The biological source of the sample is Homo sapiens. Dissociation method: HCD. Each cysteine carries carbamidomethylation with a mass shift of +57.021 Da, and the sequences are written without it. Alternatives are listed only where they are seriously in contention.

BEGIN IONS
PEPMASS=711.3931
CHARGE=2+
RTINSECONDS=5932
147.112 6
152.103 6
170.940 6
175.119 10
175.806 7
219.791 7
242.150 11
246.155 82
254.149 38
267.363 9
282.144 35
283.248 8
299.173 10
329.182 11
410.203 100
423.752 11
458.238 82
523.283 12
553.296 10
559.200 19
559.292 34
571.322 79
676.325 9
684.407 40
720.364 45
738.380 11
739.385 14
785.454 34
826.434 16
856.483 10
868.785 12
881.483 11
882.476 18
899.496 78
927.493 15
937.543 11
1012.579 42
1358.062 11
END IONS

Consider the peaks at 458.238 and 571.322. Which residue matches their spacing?
Observed difference: 113.084. Matching residue: leucine or isoleucine (L/I). Residue mass: 113.084.

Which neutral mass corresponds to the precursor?
M = (m/z − 1.00728) × 2 = 1420.772 Da.

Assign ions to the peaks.
* 175.12 = y1 +R
* 246.16 = y2 +A
* 458.24 = y4 +PD
* 571.32 = y5 +L
* 684.41 = y6 +I
* 785.45 = y7 +T
* 899.50 = y8 +N
* 1012.58 = y9 +L
* 282.14 = b3 +[Gln->pyro-Glu]-QGI
* 410.20 = b4 +Q
* 523.28 = b5 +L
* 738.38 = b7 +NT
* 881.48 = y8-H2O
* 882.48 = y8-NH3
* 720.36 = b7-H2O
* 254.15 = a3
* 242.15 = internal IQ
* 299.17 = internal GIQ
* 329.18 = internal LNT

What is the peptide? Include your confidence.
[Gln->pyro-Glu]-QGIQLNTILPDAR (confident)

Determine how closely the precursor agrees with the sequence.
Calc. m/z 711.3910, error +3.0 ppm.

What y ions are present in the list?
y1, y2, y4, y5, y6, y7, y8 and y9.

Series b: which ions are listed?
b3, b4, b5 and b7.

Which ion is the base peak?
m/z 410.203 corresponds to b4, i.e. the first 4 residues (QGIQ), charge 1+.